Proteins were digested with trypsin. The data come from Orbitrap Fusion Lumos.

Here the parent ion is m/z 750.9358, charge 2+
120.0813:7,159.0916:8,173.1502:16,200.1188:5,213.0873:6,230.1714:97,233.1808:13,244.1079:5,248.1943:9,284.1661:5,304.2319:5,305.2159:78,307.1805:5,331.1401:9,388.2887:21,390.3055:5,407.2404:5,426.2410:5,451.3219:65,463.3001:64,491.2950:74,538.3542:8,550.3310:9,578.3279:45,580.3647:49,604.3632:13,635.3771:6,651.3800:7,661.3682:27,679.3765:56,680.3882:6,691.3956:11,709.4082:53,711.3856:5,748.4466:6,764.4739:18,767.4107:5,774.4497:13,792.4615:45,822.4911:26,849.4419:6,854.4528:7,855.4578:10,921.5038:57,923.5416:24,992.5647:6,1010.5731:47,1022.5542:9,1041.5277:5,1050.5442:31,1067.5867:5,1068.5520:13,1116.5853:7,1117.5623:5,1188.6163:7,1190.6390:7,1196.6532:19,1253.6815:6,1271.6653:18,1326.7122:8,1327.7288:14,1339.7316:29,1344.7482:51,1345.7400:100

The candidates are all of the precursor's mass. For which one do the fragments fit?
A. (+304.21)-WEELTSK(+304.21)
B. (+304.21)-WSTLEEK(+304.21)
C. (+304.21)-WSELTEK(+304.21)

Candidate B. For the b and y ions, the match counts are 5 for A, 12 for B and 8 for C.

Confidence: 99%
What each peak is: 159.0916 is W immonium, 305.2159 is whole tag, 451.3219 is y1, 463.3001 is a1, 491.2950 is b1, 550.3310 is a2, 578.3279 is b2, 580.3647 is y2, 651.3800 is a3, 661.3682 is b3-H2O, 679.3765 is b3, 691.3956 is y3-H2O, 709.4082 is y3, 774.4497 is b4-H2O, 792.4615 is b4, 822.4911 is y4, 921.5038 is b5, 923.5416 is y5, 992.5647 is y6-H2O, 1010.5731 is y6, 1022.5542 is a6, 1050.5442 is b6